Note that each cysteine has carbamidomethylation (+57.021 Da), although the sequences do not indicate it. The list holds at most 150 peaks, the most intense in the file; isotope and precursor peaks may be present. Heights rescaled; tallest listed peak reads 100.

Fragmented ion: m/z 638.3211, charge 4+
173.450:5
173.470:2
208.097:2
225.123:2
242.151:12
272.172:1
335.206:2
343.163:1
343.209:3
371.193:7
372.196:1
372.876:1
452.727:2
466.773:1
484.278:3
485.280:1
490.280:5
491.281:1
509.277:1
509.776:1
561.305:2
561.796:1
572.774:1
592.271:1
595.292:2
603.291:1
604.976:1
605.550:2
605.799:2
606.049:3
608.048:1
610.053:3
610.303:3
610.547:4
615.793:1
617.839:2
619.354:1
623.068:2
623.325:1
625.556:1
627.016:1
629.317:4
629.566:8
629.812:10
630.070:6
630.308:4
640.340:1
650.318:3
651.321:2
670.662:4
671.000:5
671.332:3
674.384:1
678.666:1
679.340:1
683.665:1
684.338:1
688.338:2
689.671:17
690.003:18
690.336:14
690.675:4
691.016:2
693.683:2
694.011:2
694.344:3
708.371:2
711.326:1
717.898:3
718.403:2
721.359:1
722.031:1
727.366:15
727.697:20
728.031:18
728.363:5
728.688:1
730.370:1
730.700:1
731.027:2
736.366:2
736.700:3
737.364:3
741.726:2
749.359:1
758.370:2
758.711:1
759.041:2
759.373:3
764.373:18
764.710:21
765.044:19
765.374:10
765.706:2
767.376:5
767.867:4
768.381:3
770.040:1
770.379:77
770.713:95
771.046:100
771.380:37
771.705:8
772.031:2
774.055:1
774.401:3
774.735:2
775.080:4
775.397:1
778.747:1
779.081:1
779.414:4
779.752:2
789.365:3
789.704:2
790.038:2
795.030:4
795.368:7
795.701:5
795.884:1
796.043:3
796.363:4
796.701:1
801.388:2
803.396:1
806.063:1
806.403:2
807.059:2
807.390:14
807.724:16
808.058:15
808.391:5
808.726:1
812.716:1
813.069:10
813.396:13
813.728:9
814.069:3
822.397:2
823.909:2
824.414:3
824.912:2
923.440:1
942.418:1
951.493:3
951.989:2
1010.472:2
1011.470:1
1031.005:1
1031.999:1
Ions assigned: 272.17 (y2 +PR), 343.21 (y3 +A), 490.28 (y4 +F), 650.32 (y5 +C), 721.36 (y6 +A), 822.40 (y7 +T), 923.44 (y8 +T), 1010.47 (y9 +S), 767.38 (y13^2+), 823.91 (y14^2+ +I), 595.29 (y15^3+ +H), 670.66 (y17^3+ +PE), 689.67 (y18^3+ +G), 727.37 (y19^3+ +L), 770.38 (y20^3+ +E), 813.07 (y21^3+ +Q), 610.05 (y21^4+), 242.15 (b2 +IQ), 371.19 (b3 +E), 484.28 (b4 +L), 452.73 (b8^2+), 509.28 (b9^2+ +I), 1031.01 (b18^2+), 736.70 (b19^3+ +F), 758.37 (y13-H2O^2+), 225.12 (b2-NH3), 372.20 (b3 isotope), 485.28 (b4 isotope), 491.28 (y4 isotope), 509.78 (b9^2+ isotope), 610.30 (y21^4+ isotope), 651.32 (y5 isotope), 671.00 (y17^3+ isotope), 671.33 (y17^3+ 2nd isotope), 690.00 (y18^3+ isotope), 690.34 (y18^3+ 2nd isotope), 690.68 (y18^3+ 3rd isotope), 727.70 (y19^3+ isotope), 728.03 (y19^3+ 2nd isotope), 728.36 (y19^3+ 3rd isotope), 770.71 (y20^3+ isotope), 771.05 (y20^3+ 2nd isotope), 771.38 (y20^3+ 3rd isotope), 813.40 (y21^3+ isotope), 813.73 (y21^3+ 2nd isotope), 814.07 (y21^3+ 3rd isotope), 824.41 (y14^2+ isotope), 824.91 (y14^2+ 2nd isotope), 1011.47 (y9 isotope)
Proposed peptide: IQELGPEHILCLHSTTACFAPR
How sure: secure
PTMs: only the fixed ones
Monoisotopic mass: 2549.2519 Da
Backbone bonds with an ion: 16 of 21
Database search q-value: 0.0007
From protein: O-phosphoseryl-tRNA(Sec) selenium transferase (Sepsecs, Q6P6M7)
Residues whose order the peaks leave open: P6-E7, L10-H13, P21-R22

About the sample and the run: The sample is from Mus musculus. Conditions of this sample: run type: fraction series; strain: C57BL/6; material: cerebellum; extract: synaptosome fraction; treatment: DSSO cross-linking; fraction: SCX fraction 18. For digestion, trypsin was used. These are CID spectra acquired on LTQ Orbitrap Elite.